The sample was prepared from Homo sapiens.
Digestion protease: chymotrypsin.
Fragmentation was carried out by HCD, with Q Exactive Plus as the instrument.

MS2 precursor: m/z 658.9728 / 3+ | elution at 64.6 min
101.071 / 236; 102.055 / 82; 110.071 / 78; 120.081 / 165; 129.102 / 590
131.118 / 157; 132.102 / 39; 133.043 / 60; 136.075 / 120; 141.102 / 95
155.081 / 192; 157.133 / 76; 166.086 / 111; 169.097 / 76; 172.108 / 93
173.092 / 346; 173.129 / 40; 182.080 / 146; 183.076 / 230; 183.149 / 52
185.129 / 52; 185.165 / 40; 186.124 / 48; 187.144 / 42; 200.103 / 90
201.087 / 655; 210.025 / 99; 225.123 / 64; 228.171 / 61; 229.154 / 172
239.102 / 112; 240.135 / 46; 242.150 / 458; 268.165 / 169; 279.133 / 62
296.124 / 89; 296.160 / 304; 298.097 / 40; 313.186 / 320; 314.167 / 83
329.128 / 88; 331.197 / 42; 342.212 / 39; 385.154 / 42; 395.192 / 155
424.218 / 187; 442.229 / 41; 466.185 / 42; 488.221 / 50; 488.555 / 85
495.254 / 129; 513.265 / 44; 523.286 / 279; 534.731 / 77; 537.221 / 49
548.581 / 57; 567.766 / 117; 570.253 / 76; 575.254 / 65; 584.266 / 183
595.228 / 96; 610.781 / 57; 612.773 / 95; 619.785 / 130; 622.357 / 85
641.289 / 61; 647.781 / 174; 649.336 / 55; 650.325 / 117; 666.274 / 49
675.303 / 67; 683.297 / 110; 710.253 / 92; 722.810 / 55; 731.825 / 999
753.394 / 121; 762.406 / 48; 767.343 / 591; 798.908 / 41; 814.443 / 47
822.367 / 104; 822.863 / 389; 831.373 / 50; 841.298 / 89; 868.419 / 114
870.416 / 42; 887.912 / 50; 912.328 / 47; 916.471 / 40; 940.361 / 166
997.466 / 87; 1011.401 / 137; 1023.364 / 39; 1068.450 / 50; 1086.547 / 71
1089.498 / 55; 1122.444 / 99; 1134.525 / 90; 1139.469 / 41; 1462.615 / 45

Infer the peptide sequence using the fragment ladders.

In neutral form, the 3+ precursor at m/z 658.9728 has a mass of 1973.897 Da.

y series, C-terminal residue first, counted from water plus a proton (19.018):
y1 182.080: +163.062 = Y
y2 239.102: +57.022 = G
y3 296.124: +57.022 = G
y4 395.192: +99.068 = V
y5 523.286: +128.094 = K
y6 622.357: +99.071 = V
y7 753.394: +131.037 = M
y8 868.419: +115.025 = perhaps D
y9 997.466: +129.047 = E
y10 1134.525: +137.059 = H
What is left from the last y ion to MH+: 840.38 = a gap of unknown composition

b series from the N-terminal end, starting value H+ (1.007):
b2 201.087: +200.080 = maybe A + E; order not shown
b3 314.167: +113.080 = L/I
b4 442.229: +128.062 = Q
b5 513.265: +71.036 = A

Across the two ladders, b 513.265 to the complement of y 1134.525: 328.12 = a gap of unknown composition

So far the sequence reads [200.080]LQA[328.12]HE[115.025]MVKVGGY, with masses in place of the unread parts. Mass does not tell L from I, so L stands for either.

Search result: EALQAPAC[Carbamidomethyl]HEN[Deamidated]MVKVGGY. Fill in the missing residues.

EA weighs 200.080, for the gap of 200.080.
PAC[Carbamidomethyl] weighs 328.121, for the gap of 328.12.
N[Deamidated] weighs 115.027, for the gap of 115.025.
The whole peptide comes to 1973.898 Da, against 1973.897 measured.

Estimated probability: 99%
Identified fragments:
Q immonium: 101.071
a1+: 102.055
H immonium: 110.071
C(cam) immonium: 133.043
Y immonium: 136.075
AP-CO internal: 141.102
AL-CO internal: 157.133
AP internal: 169.097
QA-CO internal: 172.108
a2+: 173.092
y1+: 182.080
b2-H2O+: 183.076
AL internal: 185.129
QA internal: 200.103
b2+: 201.087
VK internal: 228.171
y2+: 239.102
APA internal: 240.135
LQ internal: 242.150
y3+: 296.124
b3-H2O+: 296.160
C[Carbamidomethyl]H internal: 298.097
ALQ internal: 313.186
b3+: 314.167
PAC[Carbamidomethyl] internal: 329.128
KVGG internal: 342.212
y4+: 395.192
b4-H2O+: 424.218
b4+: 442.229
PAC[Carbamidomethyl]H internal: 466.185
b5-H2O+: 495.254
b5+: 513.265
y5+: 523.286
y10++: 567.766
PAC[Carbamidomethyl]HE internal: 595.228
y6+: 622.357
y11++: 647.781
y12++: 683.297
PAC[Carbamidomethyl]HEN[Deamidated] internal: 710.253
y13++: 731.825
y7+: 753.394
y14++: 767.343
y15-H2O++: 822.367
y15-NH3++: 822.863
y15++: 831.373
y8+: 868.419
y16++: 887.912
y9+: 997.466
y10+: 1134.525